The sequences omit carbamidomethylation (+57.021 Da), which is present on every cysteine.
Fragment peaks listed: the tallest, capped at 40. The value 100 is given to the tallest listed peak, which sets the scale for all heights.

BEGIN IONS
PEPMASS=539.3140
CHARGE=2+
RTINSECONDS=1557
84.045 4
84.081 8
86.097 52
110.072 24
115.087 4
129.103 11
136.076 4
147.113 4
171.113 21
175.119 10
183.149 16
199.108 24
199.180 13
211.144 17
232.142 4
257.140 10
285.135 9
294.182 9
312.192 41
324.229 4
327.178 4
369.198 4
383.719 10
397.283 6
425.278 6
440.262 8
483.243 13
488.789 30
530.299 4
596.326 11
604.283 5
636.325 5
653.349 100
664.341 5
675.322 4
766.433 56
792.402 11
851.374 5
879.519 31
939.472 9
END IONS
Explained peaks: 175.119: y1, 232.142: y2, 369.198: y3, 483.243: y4, 596.326: y5, 653.349: y6, 327.178: y6++, 766.433: y7, 383.719: y7++, 879.519: y8, 440.262: y8++, 488.789: y9++, 199.108: b2, 312.192: b3, 425.278: b4, 636.325: y6-NH3, 294.182: b3-H2O, 171.113: a2, 397.283: a4, 183.149: internal-PL-CO, 211.144: internal-PL, 324.229: internal-PLI, 86.097: imm(L/I), 110.072: imm(H)
Peptide matches:
1. TPLIGINHGR (99%)
Mods: none
Calculated monoisotopic mass: 1076.6091 Da
Precursor mass error: +4.1 ppm
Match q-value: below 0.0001

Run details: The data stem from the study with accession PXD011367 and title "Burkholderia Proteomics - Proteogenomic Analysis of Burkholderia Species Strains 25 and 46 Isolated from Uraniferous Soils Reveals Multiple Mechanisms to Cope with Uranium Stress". Species of origin: Burkholderia sp. H5.7(2011). Digestion was done with trypsin. What were the spectra measured on? Q Exactive.